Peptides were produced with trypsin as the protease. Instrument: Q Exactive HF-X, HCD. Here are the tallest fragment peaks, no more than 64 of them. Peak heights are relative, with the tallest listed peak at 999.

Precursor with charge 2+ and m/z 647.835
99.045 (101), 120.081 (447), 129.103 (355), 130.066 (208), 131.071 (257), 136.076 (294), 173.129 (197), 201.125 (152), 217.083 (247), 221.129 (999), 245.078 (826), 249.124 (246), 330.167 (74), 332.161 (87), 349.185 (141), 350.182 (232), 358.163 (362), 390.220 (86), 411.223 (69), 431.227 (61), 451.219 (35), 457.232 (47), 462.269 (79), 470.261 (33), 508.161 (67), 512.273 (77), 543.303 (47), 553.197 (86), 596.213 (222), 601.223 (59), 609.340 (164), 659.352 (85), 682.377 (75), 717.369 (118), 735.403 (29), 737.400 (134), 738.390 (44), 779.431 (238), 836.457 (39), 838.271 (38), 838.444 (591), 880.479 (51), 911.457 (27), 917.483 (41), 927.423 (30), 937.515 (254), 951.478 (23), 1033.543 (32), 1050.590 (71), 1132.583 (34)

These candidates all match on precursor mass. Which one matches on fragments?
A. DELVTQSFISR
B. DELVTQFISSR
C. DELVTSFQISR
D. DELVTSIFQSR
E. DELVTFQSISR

DELVTQFISSR, listed as B.

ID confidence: 99%
Assigned peaks: 120.081 immonium F | 173.129 internal VT-CO | 201.125 internal VT | 217.083 a2 | 245.078 b2 | 330.167 a3 | 332.161 y3-NH3 | 349.185 y3 | 358.163 b3 | 457.232 b4 | 462.269 y4 | 609.340 y5 | 737.400 y6 | 838.444 y7 | 937.515 y8 | 1050.590 y9